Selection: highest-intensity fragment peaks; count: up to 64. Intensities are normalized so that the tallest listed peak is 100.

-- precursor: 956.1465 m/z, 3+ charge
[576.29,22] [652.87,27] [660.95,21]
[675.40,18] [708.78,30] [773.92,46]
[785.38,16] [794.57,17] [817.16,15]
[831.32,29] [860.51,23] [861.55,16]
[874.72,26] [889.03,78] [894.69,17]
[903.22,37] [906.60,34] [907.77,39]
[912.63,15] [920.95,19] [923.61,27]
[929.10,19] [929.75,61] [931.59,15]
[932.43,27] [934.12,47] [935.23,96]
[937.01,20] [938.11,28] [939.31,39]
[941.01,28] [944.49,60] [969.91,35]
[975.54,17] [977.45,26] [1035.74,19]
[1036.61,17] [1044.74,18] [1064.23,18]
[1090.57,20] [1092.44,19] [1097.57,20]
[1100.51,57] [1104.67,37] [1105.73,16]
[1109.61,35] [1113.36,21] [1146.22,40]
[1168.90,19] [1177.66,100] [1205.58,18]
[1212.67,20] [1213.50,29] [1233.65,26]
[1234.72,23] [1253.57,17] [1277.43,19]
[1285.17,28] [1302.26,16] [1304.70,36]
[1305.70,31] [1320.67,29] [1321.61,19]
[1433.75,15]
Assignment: ALQEAHQQALDDLQAEEDK(+58.01)VNTLTK
Probability: 0.70
Alternative assignments: another sequence or form (0.30)
Identified fragments:
  576.29 y5
  675.40 y6
  773.92 y13++
  831.32 y14++
  889.03 y15++
  1177.66 y20++
  1213.50 y21++
  906.60 b8
  977.45 b9
  1090.57 b10
  1205.58 b11
  1320.67 b12
  660.95 b12++
  817.16 b15++
  1146.22 b20++
  1253.57 b22++
  907.77 b24+++
  1433.75 y12 or b13
  1321.61 b12 isotope

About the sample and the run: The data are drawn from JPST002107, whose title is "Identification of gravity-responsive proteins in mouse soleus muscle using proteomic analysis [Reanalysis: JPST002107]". Organism: Mus musculus. Cleavage enzyme: trypsin. The mass spectrometer used was LTQ Orbitrap Elite, with CID as the fragmentation method. Fragment tolerance: 0.5 m/z.